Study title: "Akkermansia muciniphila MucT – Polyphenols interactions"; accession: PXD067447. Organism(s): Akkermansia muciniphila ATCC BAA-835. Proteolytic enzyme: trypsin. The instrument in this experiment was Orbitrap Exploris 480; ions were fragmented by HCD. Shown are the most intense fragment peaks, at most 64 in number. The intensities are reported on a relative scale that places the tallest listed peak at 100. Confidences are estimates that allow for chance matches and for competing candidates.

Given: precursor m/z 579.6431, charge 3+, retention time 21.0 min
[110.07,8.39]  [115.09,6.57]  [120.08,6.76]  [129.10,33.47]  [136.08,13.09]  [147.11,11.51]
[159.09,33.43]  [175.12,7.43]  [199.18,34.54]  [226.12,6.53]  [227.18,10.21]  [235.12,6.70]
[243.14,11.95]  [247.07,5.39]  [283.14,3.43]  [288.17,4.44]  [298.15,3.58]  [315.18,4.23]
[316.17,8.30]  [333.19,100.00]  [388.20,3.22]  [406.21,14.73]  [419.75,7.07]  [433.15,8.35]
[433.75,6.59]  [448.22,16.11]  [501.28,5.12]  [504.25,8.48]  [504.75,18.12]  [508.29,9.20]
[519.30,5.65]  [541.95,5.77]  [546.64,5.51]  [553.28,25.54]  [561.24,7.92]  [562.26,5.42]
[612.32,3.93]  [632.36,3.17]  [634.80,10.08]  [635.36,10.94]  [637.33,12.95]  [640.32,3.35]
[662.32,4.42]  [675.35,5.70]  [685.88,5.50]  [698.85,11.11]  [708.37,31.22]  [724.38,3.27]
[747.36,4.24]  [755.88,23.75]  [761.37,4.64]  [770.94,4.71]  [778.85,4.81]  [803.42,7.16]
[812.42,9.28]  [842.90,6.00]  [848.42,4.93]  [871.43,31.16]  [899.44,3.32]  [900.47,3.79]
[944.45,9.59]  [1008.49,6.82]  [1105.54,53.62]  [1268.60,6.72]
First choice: LLNKYPHYAEAYVR
Posterior probability: 0.99
Matched intensity: 52%
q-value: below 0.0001
Source protein: Uncharacterized protein (Amuc_2112, B2UPP3)
Protein positions: 264-277
Neutral mass: 1735.907 Da
Labelled peaks: 110.07 (imm(H)) | 136.08 (imm(Y)) | 175.12 (y1) | 199.18 (a2) | 227.18 (b2) | 235.12 (int PH) | 243.14 (int NK) | 406.21 (int NKY) | 433.75 (b7++) | 504.25 (y12+++) | 504.75 (y8++) | 508.29 (y4) | 541.95 (y13+++) | 553.28 (y9++) | 561.24 (int YPHY) | 634.80 (y10++) | 637.33 (y5) | 698.85 (y11++) | 708.37 (y6) | 747.36 (y12-NH3++) | 755.88 (y12++) | 803.42 (y13-H2O++) | 812.42 (y13++) | 871.43 (y7) | 1008.49 (y8) | 1105.54 (y9) | 1268.60 (y10)